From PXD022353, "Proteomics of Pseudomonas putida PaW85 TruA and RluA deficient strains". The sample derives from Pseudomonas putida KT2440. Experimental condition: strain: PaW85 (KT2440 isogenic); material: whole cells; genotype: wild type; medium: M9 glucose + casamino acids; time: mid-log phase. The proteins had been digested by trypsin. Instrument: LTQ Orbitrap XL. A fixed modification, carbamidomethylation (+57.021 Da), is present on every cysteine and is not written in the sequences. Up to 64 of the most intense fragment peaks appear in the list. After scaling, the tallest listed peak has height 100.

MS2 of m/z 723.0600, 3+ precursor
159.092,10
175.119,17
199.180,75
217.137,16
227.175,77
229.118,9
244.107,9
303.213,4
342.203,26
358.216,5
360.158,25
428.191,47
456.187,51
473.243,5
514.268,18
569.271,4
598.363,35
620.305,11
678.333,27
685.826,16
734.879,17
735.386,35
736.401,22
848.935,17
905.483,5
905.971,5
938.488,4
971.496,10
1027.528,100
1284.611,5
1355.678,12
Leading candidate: LLMLDLLAEQPGHGYDLIR
Match confidence: almost certain
Alternative assignments: none in contention
Modified residues: none | Chemical formula: C98H159N25O28S | Mass error: +3.4 ppm | Bonds covered: 9 of 18 | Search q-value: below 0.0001 | Protein: Transcriptional regulator, PadR family (PP_1057, Q88NZ6)
Assignments:
  175.12 y1
  199.18 a2
  227.18 b2
  229.12 internal LD
  342.20 internal LDL
  358.22 b3
  360.16 internal MLD
  473.24 internal LMLD
  514.27 y9(2+)
  678.33 y12(2+)
  734.88 y13(2+)
  736.40 y6
  848.94 y15(2+)
  905.48 y16(2+)
  1027.53 y9
  1284.61 y11
  1355.68 y12